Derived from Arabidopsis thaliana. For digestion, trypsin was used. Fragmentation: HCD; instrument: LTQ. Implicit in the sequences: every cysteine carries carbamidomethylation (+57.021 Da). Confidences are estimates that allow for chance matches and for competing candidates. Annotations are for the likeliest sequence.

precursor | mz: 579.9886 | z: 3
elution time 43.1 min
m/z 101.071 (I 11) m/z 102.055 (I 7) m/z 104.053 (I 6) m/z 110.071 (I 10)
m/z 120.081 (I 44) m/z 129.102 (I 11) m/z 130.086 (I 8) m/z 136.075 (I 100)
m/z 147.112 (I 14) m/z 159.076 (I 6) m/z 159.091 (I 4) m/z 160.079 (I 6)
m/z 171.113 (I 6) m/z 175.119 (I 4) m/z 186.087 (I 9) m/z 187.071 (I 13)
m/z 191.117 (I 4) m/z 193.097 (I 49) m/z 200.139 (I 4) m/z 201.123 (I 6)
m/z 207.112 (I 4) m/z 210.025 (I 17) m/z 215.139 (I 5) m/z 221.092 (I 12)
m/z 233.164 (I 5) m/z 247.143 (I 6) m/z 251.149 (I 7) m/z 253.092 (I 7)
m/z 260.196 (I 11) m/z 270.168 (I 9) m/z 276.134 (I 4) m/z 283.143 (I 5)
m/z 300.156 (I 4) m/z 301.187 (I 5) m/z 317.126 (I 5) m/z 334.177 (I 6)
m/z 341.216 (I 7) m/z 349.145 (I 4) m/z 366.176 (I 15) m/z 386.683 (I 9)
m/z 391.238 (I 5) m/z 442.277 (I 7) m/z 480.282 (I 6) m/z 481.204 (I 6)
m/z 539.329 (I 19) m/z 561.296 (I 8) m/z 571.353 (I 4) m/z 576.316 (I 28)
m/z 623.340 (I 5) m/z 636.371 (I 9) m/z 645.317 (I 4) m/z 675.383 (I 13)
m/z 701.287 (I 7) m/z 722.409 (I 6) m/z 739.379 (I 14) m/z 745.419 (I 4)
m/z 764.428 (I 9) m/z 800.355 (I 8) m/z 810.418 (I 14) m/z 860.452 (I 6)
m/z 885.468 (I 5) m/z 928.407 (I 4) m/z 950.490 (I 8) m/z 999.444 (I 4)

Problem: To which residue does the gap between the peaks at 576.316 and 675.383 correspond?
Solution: The difference is 99.067, which corresponds to valine (V), residue mass 99.068.

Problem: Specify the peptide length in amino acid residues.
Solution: 17 residues long.

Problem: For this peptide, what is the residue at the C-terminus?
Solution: Lysine [K].

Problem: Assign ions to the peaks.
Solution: [(147.112, "y1 +K"), (260.196, "y2 +L"), (480.282, "y4 +GY"), (636.371, "y6 +GV"), (764.428, "y8 +GA"), (950.490, "y10 +GE"), (251.149, "b2 +IH"), (366.176, "b3 +D"), (576.316, "b5 +PI"), (675.383, "b6 +V"), (129.102, "y1-H2O"), (130.086, "y1-NH3"), (186.087, "int(GAG)"), (300.156, "int(LGE)"), (334.177, "int(GYL)"), (102.055, "imm(E)"), (110.071, "imm(H)"), (136.075, "imm(Y)")]

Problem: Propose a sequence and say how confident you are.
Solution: IHDPIVLGEGAGVGYLK (99%)

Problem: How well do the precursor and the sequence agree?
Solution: The theoretical value, m/z 579.9893, yields a relative error of -1.2 ppm.